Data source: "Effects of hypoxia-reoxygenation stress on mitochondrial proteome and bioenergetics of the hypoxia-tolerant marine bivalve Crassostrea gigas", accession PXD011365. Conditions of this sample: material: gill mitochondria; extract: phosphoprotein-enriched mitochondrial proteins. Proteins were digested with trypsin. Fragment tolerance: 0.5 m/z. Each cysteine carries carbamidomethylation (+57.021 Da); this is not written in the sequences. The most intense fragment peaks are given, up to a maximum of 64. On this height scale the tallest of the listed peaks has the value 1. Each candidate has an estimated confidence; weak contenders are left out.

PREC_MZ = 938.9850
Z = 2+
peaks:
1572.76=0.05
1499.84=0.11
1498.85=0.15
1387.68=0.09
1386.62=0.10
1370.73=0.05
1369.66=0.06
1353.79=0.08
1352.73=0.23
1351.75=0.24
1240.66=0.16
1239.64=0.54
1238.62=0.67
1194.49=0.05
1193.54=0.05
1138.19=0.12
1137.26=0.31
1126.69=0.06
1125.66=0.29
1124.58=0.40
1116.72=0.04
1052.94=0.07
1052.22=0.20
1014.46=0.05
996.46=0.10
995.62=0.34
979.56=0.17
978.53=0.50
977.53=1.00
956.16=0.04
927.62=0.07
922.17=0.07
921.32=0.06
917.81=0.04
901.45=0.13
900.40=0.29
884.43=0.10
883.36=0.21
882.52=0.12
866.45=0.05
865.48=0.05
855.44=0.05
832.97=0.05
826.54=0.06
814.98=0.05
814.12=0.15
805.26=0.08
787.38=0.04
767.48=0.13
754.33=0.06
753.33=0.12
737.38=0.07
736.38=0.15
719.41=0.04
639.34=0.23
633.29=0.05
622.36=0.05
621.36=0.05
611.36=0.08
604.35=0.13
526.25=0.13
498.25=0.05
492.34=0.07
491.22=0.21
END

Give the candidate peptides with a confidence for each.
YSQFINFPIYIWASK (prob. 0.99)

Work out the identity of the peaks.
y4 491.22
y4 isotope 492.34
a4 498.25
b4 526.25
y5 604.35
a5 611.36
b5-H2O 621.36
b5 639.34
b6-NH3 736.38
b6-NH3 isotope 737.38
b6 753.33
b6 isotope 754.33
y6 767.48
y13 2+ 814.12
b7-NH3 883.36
b7-NH3 isotope 884.43
b7 900.40
b7 isotope 901.45
y8 977.53
y8 isotope 978.53
y9 1124.58
y9 isotope 1125.66
y10 1238.62
y10 isotope 1239.64
y11 1351.75
y11 isotope 1352.73
b11-NH3 1369.66
b11-NH3 isotope 1370.73
b11 1386.62
b11 isotope 1387.68
y12 1498.85
y12 isotope 1499.84
b12 1572.76

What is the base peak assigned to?
That peak, m/z 977.53, is y8: the last 8 residues (PIYIWASK), charge 1+.

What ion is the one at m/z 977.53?
m/z 977.53 is due to y8, that is, the last 8 residues (PIYIWASK), charge 1+.